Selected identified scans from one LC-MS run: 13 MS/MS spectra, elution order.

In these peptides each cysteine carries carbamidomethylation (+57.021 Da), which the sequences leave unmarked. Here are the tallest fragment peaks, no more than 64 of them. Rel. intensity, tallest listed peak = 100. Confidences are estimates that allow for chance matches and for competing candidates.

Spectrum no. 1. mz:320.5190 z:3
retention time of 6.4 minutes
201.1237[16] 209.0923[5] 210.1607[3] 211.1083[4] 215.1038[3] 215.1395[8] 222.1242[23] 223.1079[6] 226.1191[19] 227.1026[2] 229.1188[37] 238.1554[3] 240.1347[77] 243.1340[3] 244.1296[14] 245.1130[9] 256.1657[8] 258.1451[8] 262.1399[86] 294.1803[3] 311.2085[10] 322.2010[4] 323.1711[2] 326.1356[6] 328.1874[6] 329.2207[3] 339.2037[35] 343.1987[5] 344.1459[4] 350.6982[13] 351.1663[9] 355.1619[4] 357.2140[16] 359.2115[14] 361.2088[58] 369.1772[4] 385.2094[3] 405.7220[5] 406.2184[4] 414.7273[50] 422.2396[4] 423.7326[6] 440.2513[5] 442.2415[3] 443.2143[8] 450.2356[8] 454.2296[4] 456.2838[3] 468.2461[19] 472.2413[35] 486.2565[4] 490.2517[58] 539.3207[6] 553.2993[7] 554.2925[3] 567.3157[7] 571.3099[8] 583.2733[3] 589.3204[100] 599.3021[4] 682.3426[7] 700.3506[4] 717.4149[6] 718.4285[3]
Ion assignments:
| m/z | ion |
|---|---|
| 201.1237 | internal VE-CO |
| 211.1083 | internal VE-H2O |
| 215.1038 | internal VD |
| 215.1395 | a2 |
| 229.1188 | internal VE |
| 240.1347 | internal EK-H2O |
| 243.1340 | b2 |
| 244.1296 | y2-H2O |
| 245.1130 | y2-NH3 |
| 258.1451 | internal EK |
| 262.1399 | y2 |
| 326.1356 | internal EVD-H2O |
| 328.1874 | internal VEV |
| 339.2037 | internal EKV-H2O |
| 343.1987 | y3-H2O |
| 344.1459 | internal EVD |
| 350.6982 | y6-NH3++ |
| 357.2140 | internal EKV |
| 359.2115 | y6++ |
| 361.2088 | y3 |
| 414.7273 | y7-H2O++ |
| 423.7326 | y7++ |
| 443.2143 | internal VEVD |
| 456.2838 | internal KVEV |
| 472.2413 | y4-H2O |
| 486.2565 | internal EKVE |
| 490.2517 | y4 |
| 571.3099 | y5-H2O |
| 589.3204 | y5 |
| 717.4149 | y6 |
Rank 1: IEKVEVDK
Conf.: 99%
Chemical formula: C42H74N10O15; Monoisotopic mass: 958.5335 Da; Mass error: +1.7 ppm; Matched intensity: 77%; Neutral mass: 958.535 Da

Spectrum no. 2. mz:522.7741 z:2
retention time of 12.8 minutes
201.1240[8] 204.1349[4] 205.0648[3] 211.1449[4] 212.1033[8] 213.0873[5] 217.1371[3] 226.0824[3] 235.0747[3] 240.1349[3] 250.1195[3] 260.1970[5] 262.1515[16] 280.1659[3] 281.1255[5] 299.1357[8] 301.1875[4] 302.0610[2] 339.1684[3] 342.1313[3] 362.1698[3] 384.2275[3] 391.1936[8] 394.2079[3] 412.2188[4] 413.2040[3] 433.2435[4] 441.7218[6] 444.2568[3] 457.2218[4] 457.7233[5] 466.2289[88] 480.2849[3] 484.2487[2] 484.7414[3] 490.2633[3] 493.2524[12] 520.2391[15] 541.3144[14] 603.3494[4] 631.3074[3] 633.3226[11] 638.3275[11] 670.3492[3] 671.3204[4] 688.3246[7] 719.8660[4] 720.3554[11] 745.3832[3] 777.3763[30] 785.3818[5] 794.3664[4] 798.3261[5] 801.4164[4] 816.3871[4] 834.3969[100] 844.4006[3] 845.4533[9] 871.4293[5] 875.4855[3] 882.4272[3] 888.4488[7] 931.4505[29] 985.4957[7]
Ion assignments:
| m/z | ion |
|---|---|
| 201.1240 | internal SI |
| 211.1449 | b2 |
| 212.1033 | internal PGG |
| 262.1515 | y2 |
| 299.1357 | internal PGGS |
| 384.2275 | a5 |
| 391.1936 | y3 |
| 394.2079 | b5-H2O |
| 412.2188 | b5 |
| 457.2218 | y9-H2O++ |
| 466.2289 | y9++ |
| 520.2391 | y4 |
| 633.3226 | y5 |
| 720.3554 | y6 |
| 777.3763 | y7 |
| 816.3871 | y8-H2O |
| 834.3969 | y8 |
| 931.4505 | y9 |
Rank 1: IPGGSIEESR
Conf.: 99%
Chemical formula: C43H73N13O17; Monoisotopic mass: 1043.5247 Da; Mass error: +8.5 ppm; Matched intensity: 63%; Neutral mass: 1043.534 Da

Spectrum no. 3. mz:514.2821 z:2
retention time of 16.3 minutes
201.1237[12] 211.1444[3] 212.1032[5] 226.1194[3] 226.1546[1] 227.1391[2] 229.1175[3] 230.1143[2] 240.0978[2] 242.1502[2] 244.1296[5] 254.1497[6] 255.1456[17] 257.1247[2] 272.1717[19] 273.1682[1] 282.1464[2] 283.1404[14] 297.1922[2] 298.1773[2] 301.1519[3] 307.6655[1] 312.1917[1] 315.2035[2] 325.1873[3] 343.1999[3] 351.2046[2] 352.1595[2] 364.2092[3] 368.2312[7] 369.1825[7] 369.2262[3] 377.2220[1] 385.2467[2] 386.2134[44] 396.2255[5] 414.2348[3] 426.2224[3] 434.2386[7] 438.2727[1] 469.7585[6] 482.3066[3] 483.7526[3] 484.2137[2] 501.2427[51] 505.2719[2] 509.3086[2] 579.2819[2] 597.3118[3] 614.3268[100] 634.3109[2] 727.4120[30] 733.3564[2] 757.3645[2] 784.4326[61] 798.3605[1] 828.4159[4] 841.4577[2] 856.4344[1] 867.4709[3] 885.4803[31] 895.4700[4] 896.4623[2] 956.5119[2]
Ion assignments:
| m/z | ion |
|---|---|
| 201.1237 | internal LD-CO |
| 212.1032 | internal NP |
| 226.1194 | b3-H2O |
| 229.1175 | internal LD |
| 230.1143 | internal ATG |
| 244.1296 | b3 |
| 255.1456 | y2-NH3 |
| 272.1717 | y2 |
| 283.1404 | b4-H2O |
| 301.1519 | b4 |
| 307.6655 | y5++ |
| 343.1999 | internal ATGL |
| 364.2092 | y6++ |
| 385.2467 | internal TGLL |
| 386.2134 | y3 |
| 396.2255 | b5-H2O |
| 414.2348 | b5 |
| 434.2386 | y8-H2O++ |
| 469.7585 | y9-H2O++ |
| 484.2137 | y4-NH3 |
| 501.2427 | y4 |
| 505.2719 | p-H2O++ |
| 509.3086 | b6-H2O |
| 614.3268 | y5 |
| 727.4120 | y6 |
| 784.4326 | y7 |
| 867.4709 | y8-H2O |
| 885.4803 | y8 |
| 956.5119 | y9 |
Rank 1: AATGLLDNPR
Conf.: 99%
Chemical formula: C43H74N14O15; Monoisotopic mass: 1026.5458 Da; Mass error: +3.7 ppm; Matched intensity: 83%; Neutral mass: 1026.550 Da

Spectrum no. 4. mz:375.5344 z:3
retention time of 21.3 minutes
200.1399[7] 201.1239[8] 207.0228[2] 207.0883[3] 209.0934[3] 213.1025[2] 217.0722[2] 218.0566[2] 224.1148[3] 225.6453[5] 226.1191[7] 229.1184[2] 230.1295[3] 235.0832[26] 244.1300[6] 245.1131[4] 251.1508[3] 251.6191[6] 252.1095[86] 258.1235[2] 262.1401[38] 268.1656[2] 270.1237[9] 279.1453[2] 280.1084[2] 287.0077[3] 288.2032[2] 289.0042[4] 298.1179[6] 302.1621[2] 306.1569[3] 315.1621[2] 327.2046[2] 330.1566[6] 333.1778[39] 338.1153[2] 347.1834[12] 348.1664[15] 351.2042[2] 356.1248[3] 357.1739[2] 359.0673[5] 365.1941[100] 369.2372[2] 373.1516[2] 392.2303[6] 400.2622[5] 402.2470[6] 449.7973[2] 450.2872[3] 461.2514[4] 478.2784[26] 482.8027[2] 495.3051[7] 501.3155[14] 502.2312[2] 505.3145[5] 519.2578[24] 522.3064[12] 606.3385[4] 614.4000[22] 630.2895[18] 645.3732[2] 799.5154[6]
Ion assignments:
| m/z | ion |
|---|---|
| 224.1148 | a2 |
| 230.1295 | internal WA-CO |
| 235.0832 | b2-NH3 |
| 244.1300 | y2-H2O |
| 245.1131 | y2-NH3 |
| 251.1508 | internal HL |
| 251.6191 | y4-NH3++ |
| 252.1095 | b2 |
| 258.1235 | internal WA |
| 262.1401 | y2 |
| 333.1778 | y3 |
| 347.1834 | b3-H2O |
| 348.1664 | b3-NH3 |
| 365.1941 | b3 |
| 373.1516 | internal WAD |
| 450.2872 | a4 |
| 461.2514 | b4-NH3 |
| 478.2784 | b4 |
| 502.2312 | y4-NH3 |
| 519.2578 | y4 |
| 606.3385 | b5 |
| 630.2895 | y5-NH3 |
Rank 1: NHLLQWADK
Conf.: 99%
Chemical formula: C51H77N15O14; Monoisotopic mass: 1123.5774 Da; Mass error: +3.5 ppm; Matched intensity: 69%; Neutral mass: 1123.581 Da

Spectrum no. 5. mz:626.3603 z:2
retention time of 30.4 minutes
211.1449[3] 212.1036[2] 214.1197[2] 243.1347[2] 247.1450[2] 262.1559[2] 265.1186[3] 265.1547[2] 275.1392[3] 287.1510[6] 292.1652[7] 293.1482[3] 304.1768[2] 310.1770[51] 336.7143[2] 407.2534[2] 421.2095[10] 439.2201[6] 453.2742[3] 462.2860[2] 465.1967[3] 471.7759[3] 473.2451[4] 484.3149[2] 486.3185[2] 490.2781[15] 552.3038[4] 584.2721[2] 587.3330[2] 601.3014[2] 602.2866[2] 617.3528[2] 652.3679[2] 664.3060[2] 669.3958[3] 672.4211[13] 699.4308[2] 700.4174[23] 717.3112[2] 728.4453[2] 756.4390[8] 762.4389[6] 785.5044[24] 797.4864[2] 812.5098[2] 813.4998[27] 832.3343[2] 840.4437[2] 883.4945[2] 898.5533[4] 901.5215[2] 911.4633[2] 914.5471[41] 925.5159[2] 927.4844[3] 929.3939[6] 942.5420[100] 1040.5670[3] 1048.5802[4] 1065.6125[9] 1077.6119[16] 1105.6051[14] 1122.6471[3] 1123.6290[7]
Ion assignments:
| m/z | ion |
|---|---|
| 211.1449 | internal PI |
| 243.1347 | internal IE |
| 247.1450 | internal VF |
| 292.1652 | y2-H2O |
| 293.1482 | y2-NH3 |
| 304.1768 | internal FR |
| 310.1770 | y2 |
| 407.2534 | b7++ |
| 421.2095 | y3-H2O |
| 439.2201 | y3 |
| 453.2742 | internal PIIE |
| 462.2860 | a4 |
| 471.7759 | b8++ |
| 490.2781 | b4 |
| 552.3038 | y4 |
| 587.3330 | b5 |
| 617.3528 | p-H2O++ |
| 672.4211 | a6 |
| 700.4174 | b6 |
| 762.4389 | y6 |
| 785.5044 | a7 |
| 813.4998 | b7 |
| 901.5215 | y7-NH3 |
| 914.5471 | a8 |
| 925.5159 | b8-NH3 |
| 942.5420 | b8 |
| 1048.5802 | y8-NH3 |
| 1065.6125 | y8 |
| 1077.6119 | a9 |
| 1105.6051 | b9 |
Rank 1: SVFRPIIEYK
Conf.: 99%
Chemical formula: C60H94N14O15; Monoisotopic mass: 1250.7023 Da; Mass error: +3.0 ppm; Matched intensity: 81%; Neutral mass: 1250.706 Da

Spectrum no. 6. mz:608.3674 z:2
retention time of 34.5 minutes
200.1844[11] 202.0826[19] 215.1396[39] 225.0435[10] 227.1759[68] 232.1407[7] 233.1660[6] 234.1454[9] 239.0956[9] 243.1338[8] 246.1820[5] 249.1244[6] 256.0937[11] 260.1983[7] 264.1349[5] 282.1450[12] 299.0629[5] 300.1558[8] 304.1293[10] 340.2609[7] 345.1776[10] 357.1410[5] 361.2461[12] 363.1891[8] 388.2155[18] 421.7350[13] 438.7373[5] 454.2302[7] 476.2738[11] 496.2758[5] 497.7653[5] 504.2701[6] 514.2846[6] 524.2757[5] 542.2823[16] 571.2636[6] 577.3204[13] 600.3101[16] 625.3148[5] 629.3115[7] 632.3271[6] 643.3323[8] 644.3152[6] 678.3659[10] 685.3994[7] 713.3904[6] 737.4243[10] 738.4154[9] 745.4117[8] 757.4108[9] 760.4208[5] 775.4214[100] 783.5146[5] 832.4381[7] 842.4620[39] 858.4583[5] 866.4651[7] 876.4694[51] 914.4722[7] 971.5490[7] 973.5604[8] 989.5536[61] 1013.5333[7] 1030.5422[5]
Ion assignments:
| m/z | ion |
|---|---|
| 215.1396 | internal IT |
| 227.1759 | b2 |
| 234.1454 | y2 |
| 243.1338 | internal LE |
| 282.1450 | internal TPT-H2O |
| 300.1558 | internal TPT |
| 340.2609 | b3 |
| 345.1776 | y3-H2O |
| 363.1891 | y3 |
| 388.2155 | y7++ |
| 438.7373 | y8++ |
| 476.2738 | y4 |
| 542.2823 | internal PTTLE |
| 577.3204 | y5 |
| 629.3115 | internal PTTLES |
| 678.3659 | y6 |
| 757.4108 | y7-H2O |
| 775.4214 | y7 |
| 858.4583 | y8-H2O |
| 876.4694 | y8 |
| 971.5490 | y9-H2O |
| 989.5536 | y9 |
Rank 1: LIITPTTLESK
Conf.: 99%
Chemical formula: C55H98N12O18; Monoisotopic mass: 1214.7122 Da; Mass error: +6.6 ppm; Matched intensity: 58%; Neutral mass: 1214.720 Da
Likely also present: SNFENYVTIK, charge 2, m/z 607.81; its peaks: b2 202.0826, y2 260.1983, y3 361.2461, y6 737.4243, y7 866.4651, y8 1013.5333

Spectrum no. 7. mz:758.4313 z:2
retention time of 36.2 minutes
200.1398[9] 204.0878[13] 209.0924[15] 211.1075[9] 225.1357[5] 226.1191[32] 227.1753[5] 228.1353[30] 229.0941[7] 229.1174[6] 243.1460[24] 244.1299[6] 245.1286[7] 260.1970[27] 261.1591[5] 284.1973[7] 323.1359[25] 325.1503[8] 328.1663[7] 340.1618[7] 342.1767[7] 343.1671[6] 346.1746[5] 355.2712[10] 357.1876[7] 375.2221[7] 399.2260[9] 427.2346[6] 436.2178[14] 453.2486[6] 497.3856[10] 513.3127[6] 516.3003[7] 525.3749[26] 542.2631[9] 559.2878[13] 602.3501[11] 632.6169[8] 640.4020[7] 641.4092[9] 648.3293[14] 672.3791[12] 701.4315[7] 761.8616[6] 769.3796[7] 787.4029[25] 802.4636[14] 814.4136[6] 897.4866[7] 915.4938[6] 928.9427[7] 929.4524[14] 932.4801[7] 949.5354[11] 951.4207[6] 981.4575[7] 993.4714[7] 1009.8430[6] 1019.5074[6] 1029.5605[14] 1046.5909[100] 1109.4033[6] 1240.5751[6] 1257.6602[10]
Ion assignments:
| m/z | ion |
|---|---|
| 200.1398 | a2 |
| 211.1075 | b2-NH3 |
| 228.1353 | b2 |
| 260.1970 | y2 |
| 325.1503 | b3-NH3 |
| 328.1663 | internal PFT-H2O |
| 342.1767 | b3 |
| 346.1746 | internal PFT |
| 357.1876 | internal NNK |
| 375.2221 | y3 |
| 399.2260 | b7-H2O++ |
| 453.2486 | b4-NH3 |
| 559.2878 | internal PFTVN |
| 602.3501 | y5 |
| 701.4315 | y6 |
| 802.4636 | y7 |
| 897.4866 | b8-NH3 |
| 949.5354 | y8 |
| 1029.5605 | y9-NH3 |
| 1046.5909 | y9 |
Rank 1: LNNKPFTVNIDIK
Conf.: 99%
Chemical formula: C69H114N18O20; Monoisotopic mass: 1514.8457 Da; Mass error: +1.6 ppm; Matched intensity: 41%; Neutral mass: 1514.848 Da

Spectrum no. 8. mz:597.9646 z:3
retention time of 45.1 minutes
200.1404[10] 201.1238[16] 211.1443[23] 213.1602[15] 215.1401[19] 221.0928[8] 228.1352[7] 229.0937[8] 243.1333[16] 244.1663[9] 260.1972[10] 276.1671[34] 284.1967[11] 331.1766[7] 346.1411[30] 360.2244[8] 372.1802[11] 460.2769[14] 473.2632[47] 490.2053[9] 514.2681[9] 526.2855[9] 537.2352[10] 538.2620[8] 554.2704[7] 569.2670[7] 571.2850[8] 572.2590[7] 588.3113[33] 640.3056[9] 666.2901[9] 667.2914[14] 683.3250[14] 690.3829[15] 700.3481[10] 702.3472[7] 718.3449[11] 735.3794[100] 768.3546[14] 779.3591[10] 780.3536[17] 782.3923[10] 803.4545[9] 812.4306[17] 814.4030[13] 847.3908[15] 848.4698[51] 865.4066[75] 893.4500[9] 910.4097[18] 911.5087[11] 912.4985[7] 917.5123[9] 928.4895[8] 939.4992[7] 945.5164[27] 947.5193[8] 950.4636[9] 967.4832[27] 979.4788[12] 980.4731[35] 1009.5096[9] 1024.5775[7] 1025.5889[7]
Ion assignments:
| m/z | ion |
|---|---|
| 215.1401 | a2 |
| 243.1333 | b2 |
| 276.1671 | y2 |
| 372.1802 | b3 |
| 538.2620 | y4 |
| 667.2914 | y5 |
| 683.3250 | b6-NH3 |
| 700.3481 | b6 |
| 702.3472 | y12-NH3++ |
| 768.3546 | y6 |
| 814.4030 | b7 |
| 847.3908 | y7-H2O |
| 865.4066 | y7 |
Rank 1: LEELSQNLPTEFDTR
Conf.: 99%
Chemical formula: C77H122N20O29; Monoisotopic mass: 1790.8687 Da; Mass error: +1.8 ppm; Matched intensity: 24%; Neutral mass: 1790.872 Da

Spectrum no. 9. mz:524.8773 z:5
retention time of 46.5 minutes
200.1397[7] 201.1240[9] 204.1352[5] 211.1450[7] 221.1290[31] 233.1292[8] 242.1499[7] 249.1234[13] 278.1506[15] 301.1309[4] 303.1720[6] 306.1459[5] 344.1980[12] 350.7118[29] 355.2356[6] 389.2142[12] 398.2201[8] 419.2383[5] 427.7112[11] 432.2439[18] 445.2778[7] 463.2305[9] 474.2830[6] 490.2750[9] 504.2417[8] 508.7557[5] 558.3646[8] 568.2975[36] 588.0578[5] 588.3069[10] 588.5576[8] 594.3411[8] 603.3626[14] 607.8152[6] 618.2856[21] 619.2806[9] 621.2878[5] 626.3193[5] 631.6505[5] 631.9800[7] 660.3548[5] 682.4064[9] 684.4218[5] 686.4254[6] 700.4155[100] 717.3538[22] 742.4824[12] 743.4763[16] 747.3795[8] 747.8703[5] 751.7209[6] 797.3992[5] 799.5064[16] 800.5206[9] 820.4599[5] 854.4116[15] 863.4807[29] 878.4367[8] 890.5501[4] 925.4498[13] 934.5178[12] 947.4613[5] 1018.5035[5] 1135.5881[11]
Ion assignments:
| m/z | ion |
|---|---|
| 201.1240 | b2 |
| 301.1309 | y5-NH3++ |
| 344.1980 | internal PVF |
| 389.2142 | y3 |
| 398.2201 | internal FLH |
| 419.2383 | internal PLAH |
| 427.7112 | y7++ |
| 463.2305 | y8++ |
| 504.2417 | y4 |
| 568.2975 | y10++ |
| 594.3411 | internal PVFLH |
| 618.2856 | y5 |
| 631.6505 | y16+++ |
| 631.9800 | y16+++ 13C |
| 717.3538 | y6 |
| 747.3795 | y13++ |
| 854.4116 | y7 |
| 878.4367 | y15++ |
| 925.4498 | y8 |
| 1135.5881 | y10 |
Rank 1: VTAPVFLHYVDKDPLAHVNDVDR
Conf.: 99%
Chemical formula: C119H182N32O35; Monoisotopic mass: 2619.3445 Da; Mass error: +2.1 ppm; Matched intensity: 31%; Neutral mass: 2619.350 Da

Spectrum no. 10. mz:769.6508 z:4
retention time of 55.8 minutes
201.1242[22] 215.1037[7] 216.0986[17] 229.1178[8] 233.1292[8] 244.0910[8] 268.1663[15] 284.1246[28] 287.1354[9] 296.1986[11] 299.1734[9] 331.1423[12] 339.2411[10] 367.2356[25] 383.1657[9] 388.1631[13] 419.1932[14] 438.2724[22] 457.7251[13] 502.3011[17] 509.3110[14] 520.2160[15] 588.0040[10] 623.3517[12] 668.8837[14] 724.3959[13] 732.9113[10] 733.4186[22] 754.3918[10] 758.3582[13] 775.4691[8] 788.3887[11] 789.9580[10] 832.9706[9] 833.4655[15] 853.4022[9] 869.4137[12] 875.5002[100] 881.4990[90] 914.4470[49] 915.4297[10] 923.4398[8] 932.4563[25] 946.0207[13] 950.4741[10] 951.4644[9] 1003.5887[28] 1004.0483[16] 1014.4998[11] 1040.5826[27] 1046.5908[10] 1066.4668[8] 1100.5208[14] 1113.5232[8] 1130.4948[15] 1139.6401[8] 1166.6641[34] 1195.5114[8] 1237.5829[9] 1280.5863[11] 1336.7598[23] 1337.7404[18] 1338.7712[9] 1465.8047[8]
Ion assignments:
| m/z | ion |
|---|---|
| 201.1242 | internal SL |
| 216.0986 | internal TN |
| 229.1178 | internal VE |
| 244.0910 | internal NE |
| 268.1663 | b3 |
| 287.1354 | y2-NH3 |
| 296.1986 | internal PVV |
| 299.1734 | internal LQG |
| 339.2411 | a4 |
| 367.2356 | b4 |
| 388.1631 | internal AANM |
| 438.2724 | b5 |
| 502.3011 | y4 |
| 509.3110 | b6 |
| 588.0040 | y15+++ |
| 623.3517 | b7 |
| 668.8837 | y11++ |
| 724.3959 | y12-NH3++ |
| 732.9113 | y12++ |
| 754.3918 | b8 |
| 832.9706 | y14++ |
| 833.4655 | y14++ 13C |
| 869.4137 | b9 |
| 875.5002 | y7 |
| 881.4990 | y15++ |
| 946.0207 | y16++ |
| 1003.5887 | y8 |
| 1166.6641 | y9 |
| 1336.7598 | y11 |
Rank 1: APVVAANMDTTNEPSLQGLYKPYIVVER
Conf.: 99%
Chemical formula: C137H219N35O43S; Monoisotopic mass: 3074.5747 Da; Mass error: -0.2 ppm; Matched intensity: 56%; Neutral mass: 3074.574 Da

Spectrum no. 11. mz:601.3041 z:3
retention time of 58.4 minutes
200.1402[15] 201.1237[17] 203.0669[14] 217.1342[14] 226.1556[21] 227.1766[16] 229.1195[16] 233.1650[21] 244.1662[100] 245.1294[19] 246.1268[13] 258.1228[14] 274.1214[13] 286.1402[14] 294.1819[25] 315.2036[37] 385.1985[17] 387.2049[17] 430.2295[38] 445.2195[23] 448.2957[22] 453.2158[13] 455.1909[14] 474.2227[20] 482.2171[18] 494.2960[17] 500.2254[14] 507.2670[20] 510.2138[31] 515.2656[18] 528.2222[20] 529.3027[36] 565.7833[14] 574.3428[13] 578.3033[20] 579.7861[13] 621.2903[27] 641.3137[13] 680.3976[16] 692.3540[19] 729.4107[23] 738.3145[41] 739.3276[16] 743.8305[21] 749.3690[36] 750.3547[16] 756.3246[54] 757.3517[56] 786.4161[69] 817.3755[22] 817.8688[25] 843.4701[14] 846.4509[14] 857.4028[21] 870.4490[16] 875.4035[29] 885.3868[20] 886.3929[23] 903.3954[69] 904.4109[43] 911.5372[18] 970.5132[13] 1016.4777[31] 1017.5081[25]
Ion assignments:
| m/z | ion |
|---|---|
| 226.1556 | y2-H2O |
| 244.1662 | y2 |
| 286.1402 | internal AVD |
| 315.2036 | y3 |
| 385.1985 | y7-NH3++ |
| 430.2295 | y4 |
| 500.2254 | b8-NH3++ |
| 510.2138 | b4-H2O |
| 515.2656 | y9-NH3++ |
| 528.2222 | b4 |
| 529.3027 | y5 |
| 641.3137 | b5 |
| 738.3145 | b6-H2O |
| 756.3246 | b6 |
| 786.4161 | y7 |
| 875.4035 | a7 |
| 885.3868 | b7-H2O |
| 903.3954 | b7 |
| 1016.4777 | b8 |
Rank 1: EFNHIDFLWAVDAPK
Conf.: 99%
Chemical formula: C86H120N20O23; Monoisotopic mass: 1800.8835 Da; Mass error: +3.9 ppm; Matched intensity: 43%; Neutral mass: 1800.890 Da

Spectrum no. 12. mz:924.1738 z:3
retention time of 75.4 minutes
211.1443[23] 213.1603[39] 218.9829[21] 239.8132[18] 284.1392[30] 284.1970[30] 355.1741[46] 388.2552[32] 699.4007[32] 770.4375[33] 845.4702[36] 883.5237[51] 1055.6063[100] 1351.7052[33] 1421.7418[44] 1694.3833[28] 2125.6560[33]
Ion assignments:
| m/z | ion |
|---|---|
| 211.1443 | internal PI |
| 213.1603 | b2 |
| 284.1392 | internal PW |
| 284.1970 | b3 |
| 355.1741 | internal APW |
| 388.2552 | y4 |
| 699.4007 | b8 |
| 770.4375 | y8-H2O |
| 845.4702 | y9 |
| 883.5237 | b10 |
| 1055.6063 | y11 |
Rank 1: VIALSGSALAPWAISYDPIGSAEIVAAK
Conf.: 90%
Chemical formula: C128H204N30O38; Monoisotopic mass: 2769.4953 Da; Mass error: +1.5 ppm; Matched intensity: 72%; Neutral mass: 2769.500 Da

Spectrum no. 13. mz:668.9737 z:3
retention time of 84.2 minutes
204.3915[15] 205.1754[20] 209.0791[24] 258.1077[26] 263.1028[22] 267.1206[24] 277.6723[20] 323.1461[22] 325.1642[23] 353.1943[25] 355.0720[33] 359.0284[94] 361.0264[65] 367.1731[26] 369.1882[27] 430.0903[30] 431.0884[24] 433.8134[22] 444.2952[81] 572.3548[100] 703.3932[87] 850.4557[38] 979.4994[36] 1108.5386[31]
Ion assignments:
| m/z | ion |
|---|---|
| 258.1077 | b3 |
| 263.1028 | internal DF |
| 444.2952 | y4 |
| 572.3548 | y5 |
| 703.3932 | y6 |
| 850.4557 | y7 |
| 979.4994 | y8 |
| 1108.5386 | y9 |
Rank 1: GAEYDDFVEEFMQAVVR
Conf.: 90%
Chemical formula: C89H129N21O30S; Monoisotopic mass: 2003.8935 Da; Mass error: +2.9 ppm; Matched intensity: 46%; Neutral mass: 2003.899 Da

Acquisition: The sample material stems from Galleria mellonella. Sample conditions: material: saliva; time: larva; medium: beeswax. Digestion was done with trypsin. The peptides were measured on Q Exactive HF.